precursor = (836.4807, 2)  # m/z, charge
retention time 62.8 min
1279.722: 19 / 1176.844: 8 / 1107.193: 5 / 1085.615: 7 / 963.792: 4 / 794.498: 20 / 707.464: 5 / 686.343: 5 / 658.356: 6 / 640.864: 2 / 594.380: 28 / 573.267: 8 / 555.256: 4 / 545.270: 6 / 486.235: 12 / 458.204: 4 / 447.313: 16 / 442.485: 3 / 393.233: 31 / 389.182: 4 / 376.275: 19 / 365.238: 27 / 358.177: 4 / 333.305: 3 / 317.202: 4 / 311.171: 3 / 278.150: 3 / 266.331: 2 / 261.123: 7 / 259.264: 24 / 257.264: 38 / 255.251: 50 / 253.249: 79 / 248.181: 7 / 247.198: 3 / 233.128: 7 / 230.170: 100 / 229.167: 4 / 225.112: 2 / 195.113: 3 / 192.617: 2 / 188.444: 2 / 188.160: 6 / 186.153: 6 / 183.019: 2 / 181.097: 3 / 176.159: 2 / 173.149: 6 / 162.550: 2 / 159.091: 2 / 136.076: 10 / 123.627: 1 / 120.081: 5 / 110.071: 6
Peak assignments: y1 +K[+229.1629] (376.275), y2 +A (447.313), y3 +F (594.380), y4 +I (707.464), y5 +S (794.498), y7 +YQ (1085.615), y9 +PP (1279.722), b1 +[+229.1629]-Y (393.233), a1 (365.238), internal PPY (358.177), internal PYQ (389.182), internal PPYQ (486.235), internal PPYQS (573.267), immonium F (120.081), immonium Y (136.076), intact tag (230.170)
Call: [+229.1629]-YPPYQSIFAK[+229.1629]
Chance of being right: 99%
Modified residues: a TMT 6/10/11-plex tag on the N-terminus and a TMT 6/10/11-plex tag on K10; Elemental formula: C76[13C]8H124N14[15N]2O19; Calculated mass: 1670.9438 Da; Precursor error: +1.8 ppm; Backbone bonds with an ion: 7 of 9; Measured neutral mass: 1670.947 Da; Residues the ladder does not order: Y4-Q5

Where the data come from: Taxonomy: Lathyrus oleraceus subsp. oleraceus. The sample: material: seed protein isolate. Enzymatic digestion was performed using trypsin. Acquisition instrument: Q Exactive.